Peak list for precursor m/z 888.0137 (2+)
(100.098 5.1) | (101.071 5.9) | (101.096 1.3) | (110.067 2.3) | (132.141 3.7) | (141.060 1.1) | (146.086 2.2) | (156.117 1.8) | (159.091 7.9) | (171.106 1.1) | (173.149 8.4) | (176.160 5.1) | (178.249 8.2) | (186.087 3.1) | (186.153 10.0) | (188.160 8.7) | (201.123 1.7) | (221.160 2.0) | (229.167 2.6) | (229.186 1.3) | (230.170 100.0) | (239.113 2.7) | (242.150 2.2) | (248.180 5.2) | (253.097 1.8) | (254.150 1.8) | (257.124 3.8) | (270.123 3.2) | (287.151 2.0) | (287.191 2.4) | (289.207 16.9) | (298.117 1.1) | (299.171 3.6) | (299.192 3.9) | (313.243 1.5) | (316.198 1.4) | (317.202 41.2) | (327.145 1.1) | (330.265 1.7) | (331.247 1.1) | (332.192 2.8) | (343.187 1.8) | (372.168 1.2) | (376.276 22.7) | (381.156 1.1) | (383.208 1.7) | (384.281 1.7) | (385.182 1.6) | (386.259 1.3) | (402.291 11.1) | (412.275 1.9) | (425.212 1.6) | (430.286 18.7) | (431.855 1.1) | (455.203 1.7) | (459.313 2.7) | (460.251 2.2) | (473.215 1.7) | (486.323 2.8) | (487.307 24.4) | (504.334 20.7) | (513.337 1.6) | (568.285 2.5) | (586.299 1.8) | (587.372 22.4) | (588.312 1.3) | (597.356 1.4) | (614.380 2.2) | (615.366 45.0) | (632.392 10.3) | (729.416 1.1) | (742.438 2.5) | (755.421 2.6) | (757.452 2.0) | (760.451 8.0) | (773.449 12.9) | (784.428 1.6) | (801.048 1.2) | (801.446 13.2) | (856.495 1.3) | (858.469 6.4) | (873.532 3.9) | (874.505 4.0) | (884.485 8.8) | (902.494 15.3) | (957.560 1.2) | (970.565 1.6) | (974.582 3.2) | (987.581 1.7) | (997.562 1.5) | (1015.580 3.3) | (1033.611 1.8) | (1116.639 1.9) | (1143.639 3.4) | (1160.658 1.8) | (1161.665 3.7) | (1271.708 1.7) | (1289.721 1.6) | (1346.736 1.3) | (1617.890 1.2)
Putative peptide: [TMT6plex]-SLGQWTIQQQK[TMT6plex] 0.99
Modified residues: a TMT 6/10/11-plex tag on the N-terminus and a TMT 6/10/11-plex tag on K11
Intensity explained: 74%
Bond coverage: 10 of 10
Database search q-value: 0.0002
Protein's organism: Homo sapiens
Observed mass: 1774.013 Da
Labelled peaks:
101.071	imm Q
159.091	imm W
186.087	internal GQ
230.170	tag ion
242.150	internal IQ
257.124	internal QQ
289.207	a1
299.171	internal LGQ
317.202	b1
372.168	internal GQW
376.276	y1
385.182	internal QQQ
402.291	a2
412.275	b2-H2O
430.286	b2
459.313	a3
473.215	internal GQWT
486.323	y2-H2O
487.307	b3
504.334	y2
587.372	a4
597.356	b4-H2O
614.380	y3-H2O
615.366	b4
632.392	y3
742.438	y4-H2O
760.451	y4
773.449	a5
801.446	b5
873.532	y5
884.485	b6-H2O
902.494	b6
957.560	y6-NH3
974.582	y6
987.581	a7
997.562	b7-H2O
1015.580	b7
1143.639	b8
1160.658	y7

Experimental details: Sample source (organism): Homo sapiens. Conditions of this sample: material: secretome (cell culture supernatant). For digestion, trypsin was used. Mass spectrometer used: Q Exactive.